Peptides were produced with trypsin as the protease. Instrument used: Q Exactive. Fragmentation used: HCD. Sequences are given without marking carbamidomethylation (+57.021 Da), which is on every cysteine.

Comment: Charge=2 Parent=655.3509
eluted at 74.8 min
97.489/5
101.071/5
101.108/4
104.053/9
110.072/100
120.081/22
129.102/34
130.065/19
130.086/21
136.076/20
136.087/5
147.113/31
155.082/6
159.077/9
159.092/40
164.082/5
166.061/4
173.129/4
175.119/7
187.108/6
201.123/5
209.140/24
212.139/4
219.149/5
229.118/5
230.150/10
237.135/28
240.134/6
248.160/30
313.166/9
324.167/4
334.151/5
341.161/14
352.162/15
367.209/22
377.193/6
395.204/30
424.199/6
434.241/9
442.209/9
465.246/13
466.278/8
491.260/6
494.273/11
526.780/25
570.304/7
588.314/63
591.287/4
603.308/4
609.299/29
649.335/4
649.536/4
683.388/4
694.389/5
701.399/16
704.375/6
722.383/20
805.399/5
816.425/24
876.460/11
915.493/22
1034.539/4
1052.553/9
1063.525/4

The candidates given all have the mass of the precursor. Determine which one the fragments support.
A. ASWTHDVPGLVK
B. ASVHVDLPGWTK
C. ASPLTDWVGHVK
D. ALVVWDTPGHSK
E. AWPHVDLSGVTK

(B)

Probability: 99%
Interpreted peaks: 101.108 (imm K), 110.072 (imm H), 129.102 (y1-H2O), 130.086 (y1-NH3), 147.113 (y1), 155.082 (internal PG), 159.077 (b2), 159.092 (imm W), 187.108 (internal SV), 201.123 (internal DL-CO), 209.140 (internal VH-CO), 229.118 (internal DL), 230.150 (a3), 237.135 (internal VH), 240.134 (b3-H2O), 248.160 (y2), 324.167 (internal SVH), 341.161 (internal PGW), 352.162 (internal HVD), 367.209 (a4), 377.193 (b4-H2O), 395.204 (b4), 434.241 (y3), 442.209 (internal PGWT), 465.246 (internal HVDL), 466.278 (a5), 491.260 (y4), 494.273 (b5), 526.780 (y9++), 570.304 (y5-H2O), 588.314 (y5), 591.287 (b6-H2O), 609.299 (b6), 683.388 (y6-H2O), 694.389 (a7), 701.399 (y6), 704.375 (b7-H2O), 722.383 (b7), 816.425 (y7), 876.460 (b9), 915.493 (y8), 1034.539 (y9-H2O), 1052.553 (y9)